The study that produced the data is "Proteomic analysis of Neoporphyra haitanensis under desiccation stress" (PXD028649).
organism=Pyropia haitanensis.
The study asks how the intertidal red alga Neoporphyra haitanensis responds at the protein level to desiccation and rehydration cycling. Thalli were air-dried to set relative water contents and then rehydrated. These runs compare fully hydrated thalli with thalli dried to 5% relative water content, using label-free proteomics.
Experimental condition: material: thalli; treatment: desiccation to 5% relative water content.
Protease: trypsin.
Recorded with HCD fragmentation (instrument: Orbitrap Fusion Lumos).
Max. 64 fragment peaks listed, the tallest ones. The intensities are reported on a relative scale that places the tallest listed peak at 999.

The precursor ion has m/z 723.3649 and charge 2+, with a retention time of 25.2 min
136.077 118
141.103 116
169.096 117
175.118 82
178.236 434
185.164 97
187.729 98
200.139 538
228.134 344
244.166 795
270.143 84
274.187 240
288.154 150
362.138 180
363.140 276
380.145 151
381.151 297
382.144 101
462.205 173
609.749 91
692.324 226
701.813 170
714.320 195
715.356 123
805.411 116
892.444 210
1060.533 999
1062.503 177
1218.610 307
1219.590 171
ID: NIGTPASLSTDDVR, probability 0.99
Modifications: none; Elemental formula: C59H100N18O24; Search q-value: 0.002; Termini: one end was not made by the enzyme; Order not fixed by the main ion series: N1-I2, G3-T4, P5-A6, S9-D12
Identified fragments: y10 at 1060.53; a2 at 200.14; b2 at 228.13; y12 at 1218.61; y2 at 274.19; y6 at 692.32; y8 at 892.44; y7 at 805.41; y1 at 175.12